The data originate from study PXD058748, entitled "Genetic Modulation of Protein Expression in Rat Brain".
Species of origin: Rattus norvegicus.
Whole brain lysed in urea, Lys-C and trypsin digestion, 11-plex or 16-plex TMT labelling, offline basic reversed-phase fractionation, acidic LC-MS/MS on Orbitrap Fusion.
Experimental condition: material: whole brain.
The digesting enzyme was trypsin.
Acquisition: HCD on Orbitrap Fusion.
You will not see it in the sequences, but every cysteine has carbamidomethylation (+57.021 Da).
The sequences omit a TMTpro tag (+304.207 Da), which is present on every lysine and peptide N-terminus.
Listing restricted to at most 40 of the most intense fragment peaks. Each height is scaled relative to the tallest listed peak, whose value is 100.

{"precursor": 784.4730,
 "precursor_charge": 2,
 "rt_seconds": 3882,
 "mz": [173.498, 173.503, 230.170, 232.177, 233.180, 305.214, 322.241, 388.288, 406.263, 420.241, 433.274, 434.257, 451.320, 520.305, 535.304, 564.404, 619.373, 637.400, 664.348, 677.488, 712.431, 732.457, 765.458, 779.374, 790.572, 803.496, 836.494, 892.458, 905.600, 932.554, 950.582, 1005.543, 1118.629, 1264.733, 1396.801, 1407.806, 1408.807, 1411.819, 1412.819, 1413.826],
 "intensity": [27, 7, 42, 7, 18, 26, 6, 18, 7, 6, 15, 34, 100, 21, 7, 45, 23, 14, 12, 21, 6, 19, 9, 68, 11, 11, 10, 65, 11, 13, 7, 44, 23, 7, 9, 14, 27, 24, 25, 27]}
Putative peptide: QSVIAQWK
P(correct): 99%
Precursor mass error: -4.1 ppm
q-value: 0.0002
From protein: Fatty-acid amide hydrolase 1 (Faah, P97612)
Taxon: Rattus norvegicus
Peak assignments: 305.214 [whole tag]; 433.274 [b1]; 451.320 [y1]; 520.305 [b2]; 619.373 [b3]; 637.400 [y2]; 732.457 [b4]; 765.458 [y3]; 803.496 [b5]; 836.494 [y4]; 932.554 [y5-17]